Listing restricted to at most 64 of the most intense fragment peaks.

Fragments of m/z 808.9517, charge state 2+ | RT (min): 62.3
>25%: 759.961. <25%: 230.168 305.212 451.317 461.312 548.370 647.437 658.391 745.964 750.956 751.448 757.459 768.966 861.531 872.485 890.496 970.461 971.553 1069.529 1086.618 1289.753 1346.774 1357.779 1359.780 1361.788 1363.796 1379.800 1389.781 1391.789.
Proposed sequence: [+304.2071]-RAGS[+79.9663]VDVPK[+304.2071]
Match probability: 99%
Calculated mass: 1615.8944 Da | Precursor mass error: -3.4 ppm | Explained intensity: 72% | Neutral mass: 1615.889 Da | Residues whose order the peaks leave open: A2-S4, V5-D6
Interpreted peaks:
- 305.212: whole tag
- 451.317: y1
- 461.312: b1
- 548.370: y2
- 647.437: y3
- 658.391: b4-H3PO4
- 757.459: b5-H3PO4
- 759.961: precursor-H3PO4++
- 861.531: y5
- 872.485: b6-H3PO4
- 970.461: b6
- 971.553: b7-H3PO4
- 1069.529: b7

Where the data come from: Sample details: fraction: 6. Proteolytic enzyme: trypsin. Tandem mass spectra were obtained by HCD.